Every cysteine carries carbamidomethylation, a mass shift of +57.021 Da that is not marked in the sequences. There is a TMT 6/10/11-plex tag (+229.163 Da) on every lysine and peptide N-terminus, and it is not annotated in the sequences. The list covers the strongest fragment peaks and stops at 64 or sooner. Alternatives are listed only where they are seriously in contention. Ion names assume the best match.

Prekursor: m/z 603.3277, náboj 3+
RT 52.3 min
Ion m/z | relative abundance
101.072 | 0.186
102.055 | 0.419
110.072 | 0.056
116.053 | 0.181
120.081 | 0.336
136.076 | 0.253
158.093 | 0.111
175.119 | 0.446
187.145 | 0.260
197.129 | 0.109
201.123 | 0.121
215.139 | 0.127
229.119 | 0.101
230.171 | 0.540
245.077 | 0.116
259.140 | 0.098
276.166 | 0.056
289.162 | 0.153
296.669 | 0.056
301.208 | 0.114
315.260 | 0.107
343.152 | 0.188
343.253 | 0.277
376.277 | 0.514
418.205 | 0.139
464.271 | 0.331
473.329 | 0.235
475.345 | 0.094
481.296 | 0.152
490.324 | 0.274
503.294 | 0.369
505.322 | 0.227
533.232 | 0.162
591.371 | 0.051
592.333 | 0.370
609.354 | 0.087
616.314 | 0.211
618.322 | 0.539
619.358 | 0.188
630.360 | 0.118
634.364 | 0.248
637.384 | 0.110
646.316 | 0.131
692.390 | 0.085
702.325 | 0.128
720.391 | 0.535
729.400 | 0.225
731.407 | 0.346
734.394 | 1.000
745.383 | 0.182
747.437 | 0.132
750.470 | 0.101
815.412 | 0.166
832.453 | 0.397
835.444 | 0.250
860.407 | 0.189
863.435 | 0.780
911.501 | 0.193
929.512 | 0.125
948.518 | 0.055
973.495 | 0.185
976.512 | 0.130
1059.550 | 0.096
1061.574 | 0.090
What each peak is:
y1 +R	175.12
y2 +T	276.17
y4 +NL	503.29
y5 +D	618.32
y6 +L	731.41
y7 +T	832.45
b1 +L	343.25
b2 +F	490.32
b4 +ED	734.39
b5 +E	863.44
b6 +L	976.51
y1-NH3	158.09
y2-NH3	259.14
y8-H2O 2+	464.27
b7-H2O	1059.55
a1	315.26
a3	591.37
a5	835.44
internal-LT-CO	187.15
internal-LT-H2O	197.13
internal-LD-CO	201.12
internal-LT	215.14
internal-LD	229.12
internal-ED	245.08
imm. E	102.06
imm. F	120.08
tag ion	230.17
Putative IDs:
#1 LFEDELTLDNLTR - confident
PTMs: only the fixed ones
Monoisotopic mass: 1806.9566 Da
Explained intensity: 54%
Bond coverage: 10 of 12
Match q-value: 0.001
From protein: Mitochondrial proton/calcium exchanger protein (LETM1, O95202)
Organism: Homo sapiens
Neutral mass: 1806.961 Da
Order not shown by the fragments: E3-D4, N10-L11

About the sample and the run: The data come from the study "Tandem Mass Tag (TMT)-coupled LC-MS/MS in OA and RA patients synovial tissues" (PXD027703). Sample origin: Homo sapiens. The sample: run type: fraction series; material: synovial tissue; mixed groups: rheumatoid arthritis pools and osteoarthritis pools; extract: high pH reversed-phase peptide fraction. For digestion, trypsin was used. Precursors were fragmented using HCD; instrument: Q Exactive.